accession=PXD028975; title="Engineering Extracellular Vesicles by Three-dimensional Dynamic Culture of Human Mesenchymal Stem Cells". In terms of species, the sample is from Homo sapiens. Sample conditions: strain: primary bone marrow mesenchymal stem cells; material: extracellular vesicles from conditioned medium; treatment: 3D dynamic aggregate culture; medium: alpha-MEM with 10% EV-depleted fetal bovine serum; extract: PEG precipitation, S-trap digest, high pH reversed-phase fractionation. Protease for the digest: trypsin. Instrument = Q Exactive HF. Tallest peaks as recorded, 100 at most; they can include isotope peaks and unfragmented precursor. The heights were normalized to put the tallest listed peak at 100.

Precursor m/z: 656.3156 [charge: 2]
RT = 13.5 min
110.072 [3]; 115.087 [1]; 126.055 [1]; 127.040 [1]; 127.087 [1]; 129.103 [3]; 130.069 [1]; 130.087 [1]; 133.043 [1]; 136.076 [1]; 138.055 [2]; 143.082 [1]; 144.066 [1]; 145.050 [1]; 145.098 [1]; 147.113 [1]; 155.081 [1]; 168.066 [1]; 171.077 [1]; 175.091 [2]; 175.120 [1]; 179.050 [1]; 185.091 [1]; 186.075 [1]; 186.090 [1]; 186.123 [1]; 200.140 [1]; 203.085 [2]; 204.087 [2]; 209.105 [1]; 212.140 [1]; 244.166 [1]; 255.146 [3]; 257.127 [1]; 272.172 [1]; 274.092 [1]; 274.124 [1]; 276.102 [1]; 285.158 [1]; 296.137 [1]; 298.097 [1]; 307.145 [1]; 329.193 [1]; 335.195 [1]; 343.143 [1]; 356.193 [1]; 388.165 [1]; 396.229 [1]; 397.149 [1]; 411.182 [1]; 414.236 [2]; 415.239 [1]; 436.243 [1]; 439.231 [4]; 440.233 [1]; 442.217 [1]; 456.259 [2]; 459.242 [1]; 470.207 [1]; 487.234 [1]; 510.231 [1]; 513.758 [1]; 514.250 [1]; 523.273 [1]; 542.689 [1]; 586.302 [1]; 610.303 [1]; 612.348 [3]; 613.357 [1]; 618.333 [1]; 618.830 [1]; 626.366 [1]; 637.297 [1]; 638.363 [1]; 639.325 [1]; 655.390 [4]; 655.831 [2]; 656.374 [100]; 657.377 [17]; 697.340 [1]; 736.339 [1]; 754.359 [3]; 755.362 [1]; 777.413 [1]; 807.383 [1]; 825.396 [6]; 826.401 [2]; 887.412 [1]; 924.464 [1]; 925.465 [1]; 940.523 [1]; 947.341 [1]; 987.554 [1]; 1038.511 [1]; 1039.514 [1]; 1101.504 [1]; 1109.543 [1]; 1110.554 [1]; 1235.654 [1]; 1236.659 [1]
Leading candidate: MAANVAGSSSTSTK 99%
Modifications: none
Calculated mass: 1310.6136 Da
Cleavages seen: 11 of 13
Protein's organism: Homo sapiens
Cleavage: one end was not made by the enzyme
Peak annotations: 129.103 = y1-H2O, 130.087 = y1-NH3, 147.113 = y1, 175.091 = a2, 203.085 = b2, 257.127 = AAN internal, 274.124 = b3, 285.158 = ANV internal, 335.195 = y3, 356.193 = AANV internal, 388.165 = b4, 436.243 = y4, 459.242 = a5, 470.207 = b5-NH3, 487.234 = b5, 523.273 = y5, 610.303 = y6, 697.340 = y7, 736.339 = y8-H2O, 754.359 = y8, 755.362 = y8 isotope, 807.383 = y9-H2O, 825.396 = y9, 826.401 = y9 isotope, 924.464 = y10, 925.465 = y10 isotope, 1038.511 = y11, 1039.514 = y11 isotope, 1109.543 = y12, 1110.554 = y12 isotope